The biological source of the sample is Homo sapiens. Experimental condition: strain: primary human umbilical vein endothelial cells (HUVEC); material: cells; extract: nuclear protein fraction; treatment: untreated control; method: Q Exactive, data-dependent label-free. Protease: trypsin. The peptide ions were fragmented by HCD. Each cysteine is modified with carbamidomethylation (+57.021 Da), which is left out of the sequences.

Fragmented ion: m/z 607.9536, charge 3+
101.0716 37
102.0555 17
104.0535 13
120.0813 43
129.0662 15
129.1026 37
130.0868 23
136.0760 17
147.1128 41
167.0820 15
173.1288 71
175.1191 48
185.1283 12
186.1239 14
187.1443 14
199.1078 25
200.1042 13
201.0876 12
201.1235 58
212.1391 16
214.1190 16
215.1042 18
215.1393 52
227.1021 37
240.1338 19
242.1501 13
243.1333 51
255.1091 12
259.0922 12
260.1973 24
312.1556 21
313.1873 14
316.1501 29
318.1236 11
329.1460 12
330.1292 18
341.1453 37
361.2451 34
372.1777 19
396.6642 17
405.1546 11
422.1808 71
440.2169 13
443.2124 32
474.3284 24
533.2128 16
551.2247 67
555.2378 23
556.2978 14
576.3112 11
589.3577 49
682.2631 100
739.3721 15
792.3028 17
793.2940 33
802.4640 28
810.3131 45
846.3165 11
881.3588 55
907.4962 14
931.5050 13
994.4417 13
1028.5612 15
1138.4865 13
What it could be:
- LEEALQGSLAQMESCR (near certain)
Mods: only the fixed ones | Precursor error: -0.4 ppm | Intensity explained: 57% | Bond coverage: 12 of 15 | Residues the ladder does not order: L1-E2, G7-S8, S14-C15
Fragment matches:
101.0716 37 Imm-Q
102.0555 17 Imm-E
104.0535 13 Imm-M
120.0813 43 n/a
129.0662 15 n/a
129.1026 37 n/a
130.0868 23 n/a
136.0760 17 n/a
147.1128 41 n/a
167.0820 15 n/a
173.1288 71 internal SL-CO
175.1191 48 y1
185.1283 12 internal AL
186.1239 14 n/a
187.1443 14 n/a
199.1078 25 n/a
200.1042 13 internal AQ
201.0876 12 internal EA
201.1235 58 internal SL
212.1391 16 n/a
214.1190 16 n/a
215.1042 18 n/a
215.1393 52 a2
227.1021 37 n/a
240.1338 19 n/a
242.1501 13 internal LQ
243.1333 51 b2
255.1091 12 n/a
259.0922 12 internal EE
260.1973 24 n/a
312.1556 21 n/a
313.1873 14 internal ALQ
316.1501 29 n/a
318.1236 11 y2-NH3
329.1460 12 n/a
330.1292 18 internal EEA
341.1453 37 n/a
361.2451 34 n/a
372.1777 19 b3
396.6642 17 y6-H2O^2
405.1546 11 y3-NH3
422.1808 71 y3
440.2169 13 n/a
443.2124 32 b4
474.3284 24 n/a
533.2128 16 y4-H2O
551.2247 67 y4
555.2378 23 n/a
556.2978 14 b5
576.3112 11 n/a
589.3577 49 n/a
682.2631 100 y5
739.3721 15 n/a
792.3028 17 y6-H2O
793.2940 33 y6-NH3
802.4640 28 n/a
810.3131 45 y6
846.3165 11 n/a
881.3588 55 y7
907.4962 14 n/a
931.5050 13 n/a
994.4417 13 y8
1028.5612 15 n/a
1138.4865 13 y10